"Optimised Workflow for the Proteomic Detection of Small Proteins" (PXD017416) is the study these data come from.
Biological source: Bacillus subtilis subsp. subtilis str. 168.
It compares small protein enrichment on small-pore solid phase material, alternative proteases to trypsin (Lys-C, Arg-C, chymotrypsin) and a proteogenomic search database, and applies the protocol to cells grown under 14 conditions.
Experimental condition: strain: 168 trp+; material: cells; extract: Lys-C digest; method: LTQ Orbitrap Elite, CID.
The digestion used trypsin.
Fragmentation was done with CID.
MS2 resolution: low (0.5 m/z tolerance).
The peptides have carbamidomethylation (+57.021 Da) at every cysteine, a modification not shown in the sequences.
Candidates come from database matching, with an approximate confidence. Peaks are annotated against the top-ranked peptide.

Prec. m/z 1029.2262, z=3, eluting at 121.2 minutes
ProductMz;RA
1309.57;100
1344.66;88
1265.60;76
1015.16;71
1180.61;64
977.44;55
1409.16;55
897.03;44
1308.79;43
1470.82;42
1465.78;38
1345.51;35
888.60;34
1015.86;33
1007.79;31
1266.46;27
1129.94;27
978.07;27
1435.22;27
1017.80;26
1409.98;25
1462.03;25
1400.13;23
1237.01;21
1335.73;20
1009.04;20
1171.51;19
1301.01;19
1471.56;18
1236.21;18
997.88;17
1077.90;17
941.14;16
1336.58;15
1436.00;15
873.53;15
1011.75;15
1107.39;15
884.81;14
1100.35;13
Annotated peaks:
  884.81 y18++
  888.60 y10
  941.14 y19++
  977.44 y29+++
  978.07 b18++
  997.88 y20++
  1129.94 y22++
  1180.61 y23++
  1237.01 y24++
  1265.60 y25++
  1308.79 y26++
  1344.66 y27++
  1409.16 y28++
  1435.22 b28++
  1465.78 y29++
Call: (carb)-ILEASGLTYTIIRPGGLRNEPGTGTVSAAK [fair, 80%]
Measured neutral mass: 3084.657 Da